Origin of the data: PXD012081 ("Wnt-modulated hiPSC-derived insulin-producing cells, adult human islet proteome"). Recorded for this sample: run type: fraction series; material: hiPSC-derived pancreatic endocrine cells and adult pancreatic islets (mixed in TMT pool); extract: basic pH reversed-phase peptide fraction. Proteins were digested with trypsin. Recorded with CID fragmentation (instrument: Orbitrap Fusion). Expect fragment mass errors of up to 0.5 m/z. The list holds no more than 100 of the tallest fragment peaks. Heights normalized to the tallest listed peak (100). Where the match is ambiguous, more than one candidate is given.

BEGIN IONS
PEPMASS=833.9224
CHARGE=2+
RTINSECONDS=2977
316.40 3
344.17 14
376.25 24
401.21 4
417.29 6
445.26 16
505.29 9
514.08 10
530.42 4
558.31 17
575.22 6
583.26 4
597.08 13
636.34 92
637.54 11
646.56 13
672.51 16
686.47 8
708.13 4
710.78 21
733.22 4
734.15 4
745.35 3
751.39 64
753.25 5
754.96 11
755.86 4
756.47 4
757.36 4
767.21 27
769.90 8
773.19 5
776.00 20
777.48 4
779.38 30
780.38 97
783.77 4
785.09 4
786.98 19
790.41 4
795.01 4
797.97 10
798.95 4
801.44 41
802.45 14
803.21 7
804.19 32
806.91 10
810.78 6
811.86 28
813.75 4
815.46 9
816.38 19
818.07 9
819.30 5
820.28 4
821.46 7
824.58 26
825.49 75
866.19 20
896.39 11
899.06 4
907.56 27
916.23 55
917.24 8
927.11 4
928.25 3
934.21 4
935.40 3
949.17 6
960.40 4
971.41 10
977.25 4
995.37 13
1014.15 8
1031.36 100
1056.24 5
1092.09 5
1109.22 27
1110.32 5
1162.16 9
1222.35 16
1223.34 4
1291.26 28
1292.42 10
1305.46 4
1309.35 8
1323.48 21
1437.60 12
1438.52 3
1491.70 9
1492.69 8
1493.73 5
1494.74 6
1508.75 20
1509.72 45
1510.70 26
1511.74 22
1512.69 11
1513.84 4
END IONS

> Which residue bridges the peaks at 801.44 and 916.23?
The residue mass of aspartate (D) is 115.03, which matches the gap of 114.79.

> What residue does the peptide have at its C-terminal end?
Lysine, K.

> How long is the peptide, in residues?
Peptide length = 10 residues.

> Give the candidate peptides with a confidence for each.
[+229.1629]-NTLNEDDMEK[+229.1629], almost certain

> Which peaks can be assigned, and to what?
| m/z | ion |
|---|---|
| 344.17 | b1 |
| 376.25 | y1 |
| 417.29 | a2 |
| 445.26 | b2 |
| 505.29 | y2 |
| 530.42 | a3 |
| 558.31 | b3 |
| 636.34 | y3 |
| 637.54 | y3 13C |
| 672.51 | b4 |
| 733.22 | y4-H2O |
| 751.39 | y4 |
| 801.44 | b5 |
| 802.45 | b5 13C |
| 866.19 | y5 |
| 916.23 | b6 |
| 917.24 | b6 13C |
| 977.25 | y6-H2O |
| 995.37 | y6 |
| 1031.36 | b7 |
| 1109.22 | y7 |
| 1110.32 | y7 13C |
| 1222.35 | y8 |
| 1223.34 | y8 13C |
| 1291.26 | b9 |
| 1292.42 | b9 13C |
| 1305.46 | y9-H2O |
| 1323.48 | y9 |

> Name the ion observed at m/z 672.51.
The signal at m/z 672.51 is annotated b4: the first 4 residues (NTLN), charge 1+.